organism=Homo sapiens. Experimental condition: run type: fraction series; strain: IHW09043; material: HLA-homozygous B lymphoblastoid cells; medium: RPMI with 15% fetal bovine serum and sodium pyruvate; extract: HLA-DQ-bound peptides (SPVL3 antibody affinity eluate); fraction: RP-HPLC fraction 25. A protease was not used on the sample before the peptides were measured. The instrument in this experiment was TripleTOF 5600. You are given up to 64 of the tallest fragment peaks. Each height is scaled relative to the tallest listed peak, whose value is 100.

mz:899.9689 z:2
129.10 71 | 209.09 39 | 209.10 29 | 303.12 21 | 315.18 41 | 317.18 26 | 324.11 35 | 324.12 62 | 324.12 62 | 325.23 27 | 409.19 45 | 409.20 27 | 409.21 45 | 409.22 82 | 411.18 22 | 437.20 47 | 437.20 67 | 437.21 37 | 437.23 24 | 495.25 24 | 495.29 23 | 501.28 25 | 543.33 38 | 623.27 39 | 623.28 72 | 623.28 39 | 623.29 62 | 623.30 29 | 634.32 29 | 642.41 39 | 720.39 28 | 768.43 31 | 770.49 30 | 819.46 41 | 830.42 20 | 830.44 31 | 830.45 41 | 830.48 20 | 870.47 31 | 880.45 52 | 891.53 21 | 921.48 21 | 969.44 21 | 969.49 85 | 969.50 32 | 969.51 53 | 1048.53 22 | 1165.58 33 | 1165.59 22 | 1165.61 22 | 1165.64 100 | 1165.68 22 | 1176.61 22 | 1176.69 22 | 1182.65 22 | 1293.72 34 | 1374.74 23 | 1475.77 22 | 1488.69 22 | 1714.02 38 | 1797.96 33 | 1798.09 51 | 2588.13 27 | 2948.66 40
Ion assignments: 969.49 b8, 437.20 b4, 324.12 b3, 880.45 b7-18, 623.28 b5, 209.09 b2, 1293.72 b11, 830.44 y7, 634.32 y5, 409.20 a4, 325.23 internal PVK, 501.28 internal KVSW, 1374.74 b12-18, 1176.61 y10, 1165.59 b10, 1048.53 y9, 1475.77 y12
Call: [-17.0265]-QPDLWKFAPVKVSWD, secure, 99%
Calculated monoisotopic mass: 1797.9090 Da | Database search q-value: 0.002 | Protein match: Putative phospholipase B-like 2 (PLBD2, Q8NHP8) | Position in protein: 575-589 | Protein's organism: Homo sapiens | Neutral mass: 1797.923 Da | Stretches of unproven order: Q1-P2, F7-A8, P9-V10, V12-D15